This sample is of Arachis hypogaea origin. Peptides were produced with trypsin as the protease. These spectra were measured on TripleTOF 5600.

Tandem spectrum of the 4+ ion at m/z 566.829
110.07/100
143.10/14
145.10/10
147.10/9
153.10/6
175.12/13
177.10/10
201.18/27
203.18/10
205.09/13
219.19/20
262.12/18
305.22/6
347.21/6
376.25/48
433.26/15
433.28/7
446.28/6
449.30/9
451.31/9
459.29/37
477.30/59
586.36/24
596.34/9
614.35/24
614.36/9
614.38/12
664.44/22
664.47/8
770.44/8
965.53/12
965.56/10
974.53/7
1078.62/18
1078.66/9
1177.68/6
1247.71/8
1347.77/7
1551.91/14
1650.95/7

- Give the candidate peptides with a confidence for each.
  1. (+304.21)-ATHVGFGLVLGEDGK(+304.21)R, 0.99

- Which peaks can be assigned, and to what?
  664.44 is y3, 965.53 is y6, 1078.62 is y7, 1177.68 is y8, 1347.77 is y10, 1551.91 is y12, 1650.95 is y13, 376.25 is b1, 477.30 is b2, 614.36 is b3, 770.44 is b5, 974.53 is b7, 459.29 is b2-18, 596.34 is b3-18, 449.30 is a2, 586.36 is a3, 262.12 is internal GFG

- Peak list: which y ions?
  y3, y6, y7, y8, y10, y12 and y13.